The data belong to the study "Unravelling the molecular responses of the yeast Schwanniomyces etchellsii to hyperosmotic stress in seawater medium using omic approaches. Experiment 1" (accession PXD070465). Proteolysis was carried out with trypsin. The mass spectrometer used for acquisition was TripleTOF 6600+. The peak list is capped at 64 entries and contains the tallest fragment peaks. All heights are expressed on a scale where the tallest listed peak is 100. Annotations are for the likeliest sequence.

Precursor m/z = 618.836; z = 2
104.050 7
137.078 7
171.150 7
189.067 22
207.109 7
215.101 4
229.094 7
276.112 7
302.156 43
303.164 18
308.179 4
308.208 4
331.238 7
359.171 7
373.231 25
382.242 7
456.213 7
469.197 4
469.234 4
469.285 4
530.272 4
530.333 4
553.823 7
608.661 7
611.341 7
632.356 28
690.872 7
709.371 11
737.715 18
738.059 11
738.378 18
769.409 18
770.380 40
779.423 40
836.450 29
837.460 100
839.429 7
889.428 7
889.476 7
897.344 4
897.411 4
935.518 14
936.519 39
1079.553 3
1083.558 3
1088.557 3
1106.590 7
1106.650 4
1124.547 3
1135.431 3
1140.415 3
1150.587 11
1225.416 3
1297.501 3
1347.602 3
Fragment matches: b3 (302.156) | y7 (779.423) | y8 (836.450) | y6 (632.356) | b2 (189.067) | y9 (935.518) | M immonium (104.050) | y3 (331.238)
Match: MGLVGFAETLAK (prob. 0.99)
Chemical formula: C56H93N13O16S
Explained intensity: 28%
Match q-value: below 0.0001
Observed mass: 1235.657 Da
Order not shown by the fragments: M1-G2, A7-T9, L10-K12